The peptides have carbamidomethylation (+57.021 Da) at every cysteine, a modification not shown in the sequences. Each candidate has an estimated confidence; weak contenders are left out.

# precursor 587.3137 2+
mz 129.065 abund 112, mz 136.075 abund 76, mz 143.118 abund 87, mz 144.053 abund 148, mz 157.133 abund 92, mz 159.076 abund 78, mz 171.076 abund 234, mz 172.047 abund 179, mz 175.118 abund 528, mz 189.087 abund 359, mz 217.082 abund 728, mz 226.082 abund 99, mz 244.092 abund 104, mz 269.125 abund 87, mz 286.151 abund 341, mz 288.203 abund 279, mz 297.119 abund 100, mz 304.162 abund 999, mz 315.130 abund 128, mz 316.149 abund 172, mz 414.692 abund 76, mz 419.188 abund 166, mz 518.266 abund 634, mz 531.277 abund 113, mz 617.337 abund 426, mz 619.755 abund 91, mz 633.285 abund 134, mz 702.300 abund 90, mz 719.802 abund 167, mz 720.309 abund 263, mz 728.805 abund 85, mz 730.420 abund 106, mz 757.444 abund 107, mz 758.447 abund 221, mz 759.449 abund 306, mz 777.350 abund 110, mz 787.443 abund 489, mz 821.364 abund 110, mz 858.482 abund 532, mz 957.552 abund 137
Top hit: SEVAGLVGANTR [99%]
Formula: C48H84N16O18; Calculated mass: 1172.6149 Da; Explained intensity: 45%; Bond coverage: 7 of 11; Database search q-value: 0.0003; Taxon: Mycobacterium tuberculosis; Precursor neutral mass: 1172.613 Da; Stretches of unproven order: S1-E2, G8-T11
Assignments:
* 175.118 = y1
* 518.266 = y5
* 617.337 = y6
* 730.420 = y7
* 787.443 = y8
* 858.482 = y9
* 957.552 = y10
* 217.082 = b2
* 316.149 = b3
* 189.087 = a2
* 129.065 = int AG

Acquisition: Sample: Mycobacterium tuberculosis H37Rv. Protease for the digest: trypsin. MS/MS acquired on Orbitrap Eclipse.